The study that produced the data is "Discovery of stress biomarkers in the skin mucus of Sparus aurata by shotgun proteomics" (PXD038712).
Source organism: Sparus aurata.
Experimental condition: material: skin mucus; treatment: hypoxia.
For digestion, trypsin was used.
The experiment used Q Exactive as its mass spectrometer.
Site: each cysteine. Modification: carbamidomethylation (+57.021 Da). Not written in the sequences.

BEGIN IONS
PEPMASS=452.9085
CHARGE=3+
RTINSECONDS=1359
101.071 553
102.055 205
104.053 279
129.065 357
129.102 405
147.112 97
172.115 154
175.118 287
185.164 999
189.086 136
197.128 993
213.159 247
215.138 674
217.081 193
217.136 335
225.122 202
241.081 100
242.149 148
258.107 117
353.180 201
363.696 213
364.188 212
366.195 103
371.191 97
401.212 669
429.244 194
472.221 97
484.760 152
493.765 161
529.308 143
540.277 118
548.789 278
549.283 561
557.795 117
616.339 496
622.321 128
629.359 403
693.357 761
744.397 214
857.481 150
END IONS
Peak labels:
immonium Q 101.071
a1 102.055
y1 175.118
a2 215.138
b2-H2O 225.122
internal IQ 242.149
internal QE 258.107
b3-H2O 353.180
y6-H2O^2+ 363.696
y6-NH3^2+ 364.188
b3 371.191
y3 401.212
y7^2+ 429.244
y8-H2O^2+ 484.760
y8^2+ 493.765
y4 529.308
y9-H2O^2+ 548.789
y9-NH3^2+ 549.283
y9^2+ 557.795
y5 616.339
y6 744.397
y7 857.481
Candidate sequences:
  EIQELQSKPER (99%)
Calculated monoisotopic mass: 1355.7045 Da
Cleavages seen: 8 of 10
Protein's organism: Sparus aurata
Neutral mass: 1355.704 Da
Residues the ladder does not order: E1-I2, P9-E10